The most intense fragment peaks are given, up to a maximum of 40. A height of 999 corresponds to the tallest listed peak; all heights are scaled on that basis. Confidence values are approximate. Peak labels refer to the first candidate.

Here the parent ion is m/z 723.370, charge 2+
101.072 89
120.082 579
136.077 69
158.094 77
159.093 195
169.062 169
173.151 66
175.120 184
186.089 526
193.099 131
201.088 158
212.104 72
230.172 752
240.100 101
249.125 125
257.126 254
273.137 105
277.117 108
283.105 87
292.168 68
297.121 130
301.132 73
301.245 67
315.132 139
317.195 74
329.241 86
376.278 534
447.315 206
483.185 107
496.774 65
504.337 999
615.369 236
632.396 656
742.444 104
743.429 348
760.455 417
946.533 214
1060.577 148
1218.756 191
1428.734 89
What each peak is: 376.278 [y1 +K[TMT6plex]] | 447.315 [y2 +A] | 504.337 [y3 +G] | 632.396 [y4 +Q] | 760.455 [y5 +Q] | 946.533 [y6 +W] | 1060.577 [y7 +N] | 186.089 [b2 +GQ] | 257.126 [b3 +A] | 615.369 [y4-NH3] | 743.429 [y5-NH3] | 169.062 [b2-NH3] | 240.100 [b3-NH3] | 483.185 [b5-NH3] | 158.094 [a2] | 201.088 [int(AE)] | 273.137 [int(NW-CO)] | 297.121 [int(AEN-H2O)] | 301.132 [int(NW)] | 315.132 [int(AEN)] | 101.072 [immonium Q] | 159.093 [immonium W] | 230.172 [tag ion]
Assignment: GQAENWQQGAK[TMT6plex]
ID confidence: 0.99
PTMs: a TMT 6/10/11-plex tag on K11
Formula: C59[13C]4H97N18[15N]O20
Calculated monoisotopic mass: 1444.7262 Da
Matched intensity: 75%
Bonds covered: 9 of 10
Source protein: DUF2059 domain-containing protein (H16_A0790, Q0KDI4)
Location: 50-60
Species: Cupriavidus necator
Neutral mass: 1444.725 Da

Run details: Species: Cupriavidus necator H16. The sample: strain: H16; material: cells. Protein digestion was performed with trypsin. MS instrument: Q Exactive. Fragment peaks have been charge-reduced to 1+ wherever their charge could be determined.